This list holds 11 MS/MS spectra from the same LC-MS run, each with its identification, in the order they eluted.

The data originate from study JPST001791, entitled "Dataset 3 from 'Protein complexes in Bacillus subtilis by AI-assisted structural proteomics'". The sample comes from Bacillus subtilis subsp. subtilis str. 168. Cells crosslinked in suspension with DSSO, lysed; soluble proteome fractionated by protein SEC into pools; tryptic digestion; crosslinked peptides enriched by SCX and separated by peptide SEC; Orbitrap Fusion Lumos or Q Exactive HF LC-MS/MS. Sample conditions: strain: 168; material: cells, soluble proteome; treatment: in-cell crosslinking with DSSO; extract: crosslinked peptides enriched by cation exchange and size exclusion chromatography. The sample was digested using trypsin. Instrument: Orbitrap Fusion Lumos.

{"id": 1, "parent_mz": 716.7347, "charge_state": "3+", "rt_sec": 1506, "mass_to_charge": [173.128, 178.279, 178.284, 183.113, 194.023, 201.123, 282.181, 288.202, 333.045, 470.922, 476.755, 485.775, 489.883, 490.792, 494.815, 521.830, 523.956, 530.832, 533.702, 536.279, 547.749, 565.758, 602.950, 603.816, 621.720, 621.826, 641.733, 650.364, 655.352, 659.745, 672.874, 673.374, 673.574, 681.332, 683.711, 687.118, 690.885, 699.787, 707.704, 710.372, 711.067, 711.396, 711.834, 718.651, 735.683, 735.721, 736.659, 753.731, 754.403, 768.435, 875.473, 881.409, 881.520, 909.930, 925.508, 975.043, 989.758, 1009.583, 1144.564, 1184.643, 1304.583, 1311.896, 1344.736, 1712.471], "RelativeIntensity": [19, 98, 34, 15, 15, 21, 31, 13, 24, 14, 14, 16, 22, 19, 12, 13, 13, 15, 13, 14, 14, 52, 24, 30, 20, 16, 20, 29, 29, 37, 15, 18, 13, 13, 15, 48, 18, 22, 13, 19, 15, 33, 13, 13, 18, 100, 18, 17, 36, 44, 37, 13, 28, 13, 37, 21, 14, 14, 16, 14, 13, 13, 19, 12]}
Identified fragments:
655.352 → y(5)
768.435 → y(6) +I
881.520 → y(7) +I
1009.583 → y(8) +Q
1344.736 → y(11) +PTH
672.874 → y(11)^2
754.403 → y(12)^2 +Y
875.473 → y(14)^2 +NK
683.711 → y(17)^3 +TVV
201.123 → b(2) +VT
690.885 → b(12)^2
183.113 → b(2)-H2O
282.181 → b(3)-H2O
173.128 → a(2)
673.374 → y(11)^2 13C
Ranking:
1. VTVVNKYPTHQIITELHR, probability 0.90
Modified residues: none | Precursor mass error: -1.3 ppm | Protein's organism: Bacillus subtilis | Observed mass: 2147.182 Da

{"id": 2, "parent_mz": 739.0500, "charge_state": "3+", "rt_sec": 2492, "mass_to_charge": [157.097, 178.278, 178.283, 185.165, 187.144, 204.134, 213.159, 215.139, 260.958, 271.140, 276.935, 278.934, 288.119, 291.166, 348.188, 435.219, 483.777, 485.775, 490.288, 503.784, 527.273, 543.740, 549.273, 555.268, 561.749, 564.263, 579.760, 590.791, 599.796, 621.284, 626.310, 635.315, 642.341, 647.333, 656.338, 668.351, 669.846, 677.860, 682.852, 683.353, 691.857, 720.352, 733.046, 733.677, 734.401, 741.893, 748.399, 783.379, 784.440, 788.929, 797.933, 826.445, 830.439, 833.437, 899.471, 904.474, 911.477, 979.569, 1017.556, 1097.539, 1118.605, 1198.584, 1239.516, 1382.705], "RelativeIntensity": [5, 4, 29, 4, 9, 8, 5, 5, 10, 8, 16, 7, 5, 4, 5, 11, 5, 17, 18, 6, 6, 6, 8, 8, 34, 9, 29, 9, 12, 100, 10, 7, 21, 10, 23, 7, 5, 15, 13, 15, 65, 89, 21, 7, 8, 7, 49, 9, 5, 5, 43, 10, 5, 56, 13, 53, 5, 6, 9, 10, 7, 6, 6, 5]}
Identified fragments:
204.134 → y(2) +GK
291.166 → y(3) +S
348.188 → y(4) +G
435.219 → y(5) +S
564.263 → y(6) +E
621.284 → y(7) +G
720.352 → y(8) +V
833.437 → y(9) +I
904.474 → y(10) +A
1017.556 → y(11) +L
1118.605 → y(12) +T
899.471 → y(18)^2
157.097 → b(2) +GV
271.140 → b(3) +N
555.268 → b(5) +FH
668.351 → b(6) +L
783.379 → b(7) +D
911.477 → b(8) +K
1097.539 → b(10) +GE
549.273 → b(10)^2
1198.584 → b(11) +T
599.796 → b(11)^2
656.338 → b(12)^2 +L
1382.705 → b(13) +A
691.857 → b(13)^2
748.399 → b(14)^2 +I
797.933 → b(15)^2 +V
826.445 → b(16)^2 +G
590.791 → b(11)-H2O^2
647.333 → b(12)-H2O^2
682.852 → b(13)-H2O^2
788.929 → b(15)-H2O^2
527.273 → a(5)
733.046 → precursor-H2O^3
185.165 → int(IV-CO)
187.144 → int(TL-CO)
213.159 → int(IV)
215.139 → int(TL)
288.119 → int(GET)
683.353 → b(13)-H2O^2 13C
Ranking:
1. GVNFHLDKGETLAIVGESGSGK, probability 0.99
Modified residues: none | Precursor mass error: +0.0 ppm | Protein's organism: Bacillus subtilis | Observed mass: 2214.128 Da

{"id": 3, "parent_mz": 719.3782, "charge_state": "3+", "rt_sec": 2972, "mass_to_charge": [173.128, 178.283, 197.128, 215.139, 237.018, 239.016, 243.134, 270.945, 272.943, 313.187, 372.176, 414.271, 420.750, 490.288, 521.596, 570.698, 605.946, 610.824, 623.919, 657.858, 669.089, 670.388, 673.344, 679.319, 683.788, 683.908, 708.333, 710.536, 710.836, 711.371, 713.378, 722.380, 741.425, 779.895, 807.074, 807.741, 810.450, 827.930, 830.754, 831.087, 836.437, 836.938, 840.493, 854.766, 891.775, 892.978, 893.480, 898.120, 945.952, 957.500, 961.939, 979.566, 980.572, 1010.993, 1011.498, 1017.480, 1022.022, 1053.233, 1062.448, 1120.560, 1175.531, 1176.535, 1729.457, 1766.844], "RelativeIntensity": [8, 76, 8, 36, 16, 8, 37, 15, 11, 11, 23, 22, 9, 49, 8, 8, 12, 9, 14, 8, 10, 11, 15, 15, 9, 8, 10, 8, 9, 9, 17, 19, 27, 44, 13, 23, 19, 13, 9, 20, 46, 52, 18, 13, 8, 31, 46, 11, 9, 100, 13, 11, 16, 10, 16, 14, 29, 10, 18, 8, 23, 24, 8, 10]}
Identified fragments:
657.858 → y(11)^2
722.380 → y(12)^2 +E
779.895 → y(13)^2 +D
836.437 → y(14)^2 +I
892.978 → y(15)^2 +I
957.500 → y(16)^2 +E
1022.022 → y(17)^2 +E
243.134 → b(2) +IE
372.176 → b(3) +E
713.378 → b(6) +IID
741.425 → y(6)-H2O
827.930 → y(14)-NH3^2
215.139 → a(2)
836.938 → y(14)^2 13C
893.480 → y(15)^2 13C
Ranking:
1. IEEIIDENGLRDQEITIR, probability 0.90
Modified residues: none | Precursor mass error: +0.3 ppm | Protein's organism: Bacillus subtilis | Observed mass: 2155.113 Da

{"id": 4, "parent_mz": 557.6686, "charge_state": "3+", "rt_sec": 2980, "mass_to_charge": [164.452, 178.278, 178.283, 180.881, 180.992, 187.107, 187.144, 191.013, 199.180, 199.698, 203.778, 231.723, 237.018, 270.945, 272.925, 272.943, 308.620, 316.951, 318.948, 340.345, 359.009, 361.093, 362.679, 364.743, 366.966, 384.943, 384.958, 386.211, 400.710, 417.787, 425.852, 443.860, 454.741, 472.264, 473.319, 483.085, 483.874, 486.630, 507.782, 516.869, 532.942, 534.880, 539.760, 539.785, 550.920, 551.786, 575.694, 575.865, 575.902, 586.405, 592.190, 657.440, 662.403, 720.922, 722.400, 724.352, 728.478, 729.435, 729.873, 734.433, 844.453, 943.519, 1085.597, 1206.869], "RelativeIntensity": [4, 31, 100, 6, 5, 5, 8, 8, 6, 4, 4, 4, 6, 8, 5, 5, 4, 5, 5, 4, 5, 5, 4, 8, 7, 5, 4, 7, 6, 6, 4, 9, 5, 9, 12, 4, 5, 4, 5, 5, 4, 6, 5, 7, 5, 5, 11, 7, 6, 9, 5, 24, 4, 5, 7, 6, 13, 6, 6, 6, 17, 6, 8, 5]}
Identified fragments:
473.319 → y(4)
586.405 → y(5) +I
657.440 → y(6) +A
728.478 → y(7) +A
364.743 → y(7)^2
844.453 → b(8)
943.519 → b(9) +V
472.264 → b(9)^2
507.782 → b(10)^2 +A
1085.597 → b(11) +A
734.433 → b(14)^2 +ILR
187.107 → y(2)-NH3
187.144 → a(2)
Ranking:
1. TLGRLSSEVAAILRGK, probability 0.90
Modified residues: none | Precursor mass error: +0.0 ppm | Protein's organism: Bacillus subtilis | Observed mass: 1669.984 Da

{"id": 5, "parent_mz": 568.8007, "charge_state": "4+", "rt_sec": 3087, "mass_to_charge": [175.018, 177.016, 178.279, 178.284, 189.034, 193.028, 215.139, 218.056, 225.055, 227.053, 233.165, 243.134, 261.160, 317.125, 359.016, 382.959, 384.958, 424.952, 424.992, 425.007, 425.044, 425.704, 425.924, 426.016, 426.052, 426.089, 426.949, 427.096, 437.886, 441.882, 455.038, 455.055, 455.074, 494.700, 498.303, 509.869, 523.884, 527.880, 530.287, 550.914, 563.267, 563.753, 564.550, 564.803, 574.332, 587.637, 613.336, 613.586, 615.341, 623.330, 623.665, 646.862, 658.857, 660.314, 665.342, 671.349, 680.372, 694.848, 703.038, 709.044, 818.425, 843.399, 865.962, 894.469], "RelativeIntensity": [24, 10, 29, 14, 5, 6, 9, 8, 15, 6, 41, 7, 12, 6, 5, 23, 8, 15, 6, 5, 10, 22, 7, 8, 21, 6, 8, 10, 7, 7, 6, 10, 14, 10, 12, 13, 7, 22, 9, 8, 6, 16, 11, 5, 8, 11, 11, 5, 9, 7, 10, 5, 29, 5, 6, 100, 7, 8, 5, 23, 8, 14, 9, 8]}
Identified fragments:
818.425 → y(7)
530.287 → y(10)^2 +AAV
615.341 → y(12)^2 +GL
658.857 → y(13)^2 +S
865.962 → y(17)^2
623.330 → y(18)^3 +H
671.349 → y(20)^3 +SG
709.044 → y(21)^3 +L
261.160 → b(2) +FL
843.399 → b(8)
233.165 → a(2)
564.550 → precursor-NH3^4
564.803 → precursor-NH3^4 13C
623.665 → y(18)^3 13C
Ranking:
1. FLSGHSDVLSGLAAVKDEELGK, probability 0.90
Modified residues: none | Precursor mass error: -0.4 ppm | Protein's organism: Bacillus subtilis | Observed mass: 2271.174 Da

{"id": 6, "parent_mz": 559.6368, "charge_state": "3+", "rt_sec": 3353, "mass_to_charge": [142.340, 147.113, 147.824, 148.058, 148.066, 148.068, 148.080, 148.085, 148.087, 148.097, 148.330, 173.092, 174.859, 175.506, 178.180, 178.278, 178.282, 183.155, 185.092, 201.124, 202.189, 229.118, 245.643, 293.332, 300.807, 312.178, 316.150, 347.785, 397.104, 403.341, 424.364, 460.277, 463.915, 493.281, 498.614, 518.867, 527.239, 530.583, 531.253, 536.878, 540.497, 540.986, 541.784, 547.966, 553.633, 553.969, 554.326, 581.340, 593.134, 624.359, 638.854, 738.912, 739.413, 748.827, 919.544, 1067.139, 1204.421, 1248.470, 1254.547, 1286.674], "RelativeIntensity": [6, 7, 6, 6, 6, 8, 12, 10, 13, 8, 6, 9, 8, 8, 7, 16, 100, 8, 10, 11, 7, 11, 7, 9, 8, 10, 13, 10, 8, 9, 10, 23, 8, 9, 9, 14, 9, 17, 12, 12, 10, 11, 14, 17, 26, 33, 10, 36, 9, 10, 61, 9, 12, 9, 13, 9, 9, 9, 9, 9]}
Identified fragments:
312.178 → y(2) +HR
624.359 → y(5) +QAL
919.544 → y(8) +PVV
460.277 → y(8)^2
581.340 → y(10)^2 +IE
638.854 → y(11)^2 +D
738.912 → y(13)^2 +SL
148.080 → y(2)-NH3^2
173.092 → a(2)
553.633 → precursor-H2O^3
316.150 → int(SLD)
553.969 → precursor-H2O^3 13C
739.413 → y(13)^2 13C
Ranking:
1. EASLDIEPVVQALHR, probability 0.90
Modified residues: none | Precursor mass error: -0.5 ppm | Protein's organism: Bacillus subtilis | Observed mass: 1675.889 Da

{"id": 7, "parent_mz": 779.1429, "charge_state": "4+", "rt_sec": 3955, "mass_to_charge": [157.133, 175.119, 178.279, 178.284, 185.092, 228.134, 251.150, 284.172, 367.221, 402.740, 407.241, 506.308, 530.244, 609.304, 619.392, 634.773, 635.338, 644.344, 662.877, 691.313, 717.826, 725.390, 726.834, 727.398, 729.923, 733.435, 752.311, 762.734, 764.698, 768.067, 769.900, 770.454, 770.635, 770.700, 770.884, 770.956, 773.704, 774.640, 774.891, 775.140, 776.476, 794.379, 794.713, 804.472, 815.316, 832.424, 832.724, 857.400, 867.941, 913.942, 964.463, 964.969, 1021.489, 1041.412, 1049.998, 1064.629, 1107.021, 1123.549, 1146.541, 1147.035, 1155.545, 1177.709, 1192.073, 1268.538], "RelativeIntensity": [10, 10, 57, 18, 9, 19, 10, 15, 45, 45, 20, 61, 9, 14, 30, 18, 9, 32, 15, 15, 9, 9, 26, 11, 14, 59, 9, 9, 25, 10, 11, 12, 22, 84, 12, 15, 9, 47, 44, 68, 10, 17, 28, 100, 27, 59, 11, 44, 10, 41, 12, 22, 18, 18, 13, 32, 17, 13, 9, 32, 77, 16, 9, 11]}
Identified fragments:
175.119 → y(1) +R
609.304 → y(5)
857.400 → y(15)^2
913.942 → y(16)^2 +I
964.463 → y(17)^2 +T
1021.489 → y(18)^2 +N
1049.998 → y(19)^2 +G
1107.021 → y(20)^2 +N
1155.545 → y(21)^2 +P
770.700 → y(21)^3
794.379 → y(22)^3 +A
407.241 → b(4)
506.308 → b(5) +V
619.392 → b(6) +I
733.435 → b(7) +N
367.221 → b(7)^2
804.472 → b(8) +A
402.740 → b(8)^2
644.344 → b(13)^2
1123.549 → y(21)-CH4SO^2
1146.541 → y(21)-H2O^2
1147.035 → y(21)-NH3^2
635.338 → b(13)-H2O^2
776.476 → a(8)
774.640 → precursor-H2O^4
774.891 → precursor-NH3^4
228.134 → int(IN)
775.140 → precursor-NH3^4 13C
794.713 → y(22)^3 13C
964.969 → y(17)^2 13C
Ranking:
1. HGVIVINAPNGNTISTAEHTFAM[+15.9949]ISSLM[+15.9949]R, probability 0.90
Modified residues: oxidation on M23 and oxidation on M28 | Precursor mass error: -0.3 ppm | Protein's organism: Bacillus subtilis | Observed mass: 3112.542 Da

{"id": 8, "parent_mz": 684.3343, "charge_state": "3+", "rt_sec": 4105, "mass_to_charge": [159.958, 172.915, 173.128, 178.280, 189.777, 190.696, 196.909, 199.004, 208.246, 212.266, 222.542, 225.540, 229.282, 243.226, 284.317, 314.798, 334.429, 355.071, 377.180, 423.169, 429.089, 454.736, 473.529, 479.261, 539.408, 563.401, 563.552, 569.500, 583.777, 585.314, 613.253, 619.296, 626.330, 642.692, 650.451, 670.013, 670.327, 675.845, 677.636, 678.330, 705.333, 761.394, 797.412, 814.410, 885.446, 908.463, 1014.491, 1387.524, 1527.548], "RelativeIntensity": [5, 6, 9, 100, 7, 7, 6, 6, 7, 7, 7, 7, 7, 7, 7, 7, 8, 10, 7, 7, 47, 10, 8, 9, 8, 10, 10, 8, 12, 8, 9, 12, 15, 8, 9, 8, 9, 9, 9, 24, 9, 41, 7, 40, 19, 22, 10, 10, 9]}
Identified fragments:
479.261 → y(4)
626.330 → y(5) +F
814.410 → y(7) +TS
885.446 → y(8) +A
1014.491 → y(9) +E
761.394 → b(7)
908.463 → b(8) +F
454.736 → b(8)^2
583.777 → b(10)^2 +EE
619.296 → b(11)^2 +A
678.330 → precursor-H2O^3
Ranking:
1. RFESIGAFEEATSFFNAK, probability 0.90
Modified residues: none | Precursor mass error: +0.7 ppm | Protein's organism: Bacillus subtilis | Observed mass: 2049.981 Da

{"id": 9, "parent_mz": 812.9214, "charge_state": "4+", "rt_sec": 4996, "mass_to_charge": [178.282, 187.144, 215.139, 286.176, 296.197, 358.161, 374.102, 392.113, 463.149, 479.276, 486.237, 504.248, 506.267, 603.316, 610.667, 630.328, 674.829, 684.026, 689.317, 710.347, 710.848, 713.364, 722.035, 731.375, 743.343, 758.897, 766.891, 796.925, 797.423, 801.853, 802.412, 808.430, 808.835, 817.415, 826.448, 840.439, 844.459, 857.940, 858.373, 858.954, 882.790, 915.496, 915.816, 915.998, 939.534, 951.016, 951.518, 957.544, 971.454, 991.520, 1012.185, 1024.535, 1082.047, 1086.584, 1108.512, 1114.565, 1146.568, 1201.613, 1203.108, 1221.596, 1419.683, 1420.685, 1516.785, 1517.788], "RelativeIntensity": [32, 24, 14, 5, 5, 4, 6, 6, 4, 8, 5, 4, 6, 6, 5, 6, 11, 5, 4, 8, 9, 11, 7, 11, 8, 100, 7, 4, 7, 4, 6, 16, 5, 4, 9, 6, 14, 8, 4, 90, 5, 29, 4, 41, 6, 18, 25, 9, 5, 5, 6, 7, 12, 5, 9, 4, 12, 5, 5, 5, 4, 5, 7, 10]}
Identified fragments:
743.343 → y(7)
858.373 → y(8) +D
971.454 → y(9) +L
1108.512 → y(10) +H
1221.596 → y(11) +L
1516.785 → y(14) +PVV
758.897 → y(14)^2
506.267 → y(14)^3
808.430 → y(15)^2 +V
858.954 → y(16)^2 +T
915.496 → y(17)^2 +I
610.667 → y(17)^3
951.016 → y(18)^2 +A
1024.535 → y(19)^2 +M[+15.9949]
1082.047 → y(20)^2 +D
1146.568 → y(21)^2 +E
1203.108 → y(22)^2 +I
802.412 → y(22)^3
882.790 → y(25)^3 +GAL
915.816 → y(26)^3 +V
1012.185 → y(29)^3 +AAM[+15.9949]
215.139 → b(2) +TI
286.176 → b(3) +A
504.248 → b(5) +AM[+15.9949]
603.316 → b(6) +V
731.375 → b(8) +GA
844.459 → b(9) +L
957.544 → b(10) +I
1086.584 → b(11) +E
1201.613 → b(12) +D
1419.683 → b(14) +M[+15.9949]A
1114.565 → y(21)-CH4SO^2
713.364 → b(8)-H2O
826.448 → b(9)-H2O
939.534 → b(10)-H2O
187.144 → a(2)
796.925 → precursor-CH4SO^4
296.197 → int(VPV)
358.161 → int(IED)
374.102 → int(EDM[+15.9949]-H2O)
392.113 → int(EDM[+15.9949])
463.149 → int(EDM[+15.9949]A)
915.998 → y(17)^2 13C
951.518 → y(18)^2 13C
1420.685 → b(14) 13C
1517.788 → y(14) 13C
Ranking:
1. TIAAM[+15.9949]VGALIEDM[+15.9949]AITVPVVLHLDHGSSAER, probability 0.99
Modified residues: oxidation on M5 and oxidation on M13 | Precursor mass error: -0.5 ppm | Protein's organism: Bacillus subtilis | Observed mass: 3247.656 Da

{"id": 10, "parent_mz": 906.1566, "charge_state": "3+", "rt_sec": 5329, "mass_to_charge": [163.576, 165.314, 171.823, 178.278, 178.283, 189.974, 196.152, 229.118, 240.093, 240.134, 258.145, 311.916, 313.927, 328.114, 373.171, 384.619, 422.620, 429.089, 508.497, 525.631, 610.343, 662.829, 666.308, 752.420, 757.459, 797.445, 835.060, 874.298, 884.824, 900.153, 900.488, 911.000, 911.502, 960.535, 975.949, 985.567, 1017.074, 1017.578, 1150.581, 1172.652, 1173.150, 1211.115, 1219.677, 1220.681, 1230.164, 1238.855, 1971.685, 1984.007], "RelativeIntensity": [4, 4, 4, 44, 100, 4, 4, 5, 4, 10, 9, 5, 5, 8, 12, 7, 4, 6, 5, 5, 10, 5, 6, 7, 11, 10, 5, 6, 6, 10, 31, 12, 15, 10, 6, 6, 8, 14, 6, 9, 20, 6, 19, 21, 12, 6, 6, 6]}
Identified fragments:
757.459 → y(7)
985.567 → y(9) +LD
1219.677 → y(11) +PH
610.343 → y(11)^2
911.000 → y(16)^2
960.535 → y(17)^2 +V
1017.074 → y(18)^2 +L
1172.652 → y(21)^2 +PDV
1230.164 → y(22)^2 +D
258.145 → b(2) +EK
373.171 → b(3) +D
240.134 → b(2)-H2O
666.308 → b(6)-H2O
884.824 → precursor-CH4SO^3
900.153 → precursor-H2O^3
900.488 → precursor-NH3^3
328.114 → int(DPD)
911.502 → y(16)^2 13C
1017.578 → y(18)^2 13C
1173.150 → y(21)^2 13C
1220.681 → y(11) 13C
Ranking:
1. EKDPDVLVLDIIM[+15.9949]PHLDGLAVLER, probability 0.90
Modified residues: oxidation on M13 | Precursor mass error: -1.4 ppm | Protein's organism: Bacillus subtilis | Observed mass: 2715.448 Da

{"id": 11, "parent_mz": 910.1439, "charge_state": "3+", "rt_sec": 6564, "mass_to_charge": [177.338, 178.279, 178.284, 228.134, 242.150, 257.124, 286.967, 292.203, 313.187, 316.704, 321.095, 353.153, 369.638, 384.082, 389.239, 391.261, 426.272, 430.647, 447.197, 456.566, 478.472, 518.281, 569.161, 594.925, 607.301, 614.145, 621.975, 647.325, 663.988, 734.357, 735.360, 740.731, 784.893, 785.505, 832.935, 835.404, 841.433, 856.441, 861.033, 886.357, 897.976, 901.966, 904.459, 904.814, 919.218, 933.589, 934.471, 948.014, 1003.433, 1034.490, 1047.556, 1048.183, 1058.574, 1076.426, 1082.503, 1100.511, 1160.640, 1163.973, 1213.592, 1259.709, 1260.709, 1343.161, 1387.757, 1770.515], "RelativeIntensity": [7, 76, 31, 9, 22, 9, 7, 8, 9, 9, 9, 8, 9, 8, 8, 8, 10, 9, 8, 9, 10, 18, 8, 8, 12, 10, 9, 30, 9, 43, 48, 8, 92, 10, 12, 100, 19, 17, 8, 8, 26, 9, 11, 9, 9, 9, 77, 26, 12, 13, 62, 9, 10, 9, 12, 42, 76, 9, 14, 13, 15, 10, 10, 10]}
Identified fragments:
389.239 → y(3) +LEK
518.281 → y(4) +E
647.325 → y(5) +E
734.357 → y(6) +S
835.404 → y(7) +T
934.471 → y(8) +V
1047.556 → y(9) +L
1160.640 → y(10) +L
1259.709 → y(11) +V
1387.757 → y(12) +Q
242.150 → b(2) +IQ
313.187 → b(3) +A
426.272 → b(4) +L
856.441 → b(8)
1100.511 → b(10) +DE
1213.592 → b(11) +L
1082.503 → b(10)-H2O
904.459 → precursor-NH3^3
228.134 → int(QV)
257.124 → int(QQ)
1260.709 → y(11) 13C
Ranking:
1. IQALDESVDELQQVLLVTSEELEK, probability 0.99
Modified residues: none | Precursor mass error: +1.2 ppm | Protein's organism: Bacillus subtilis | Observed mass: 2727.410 Da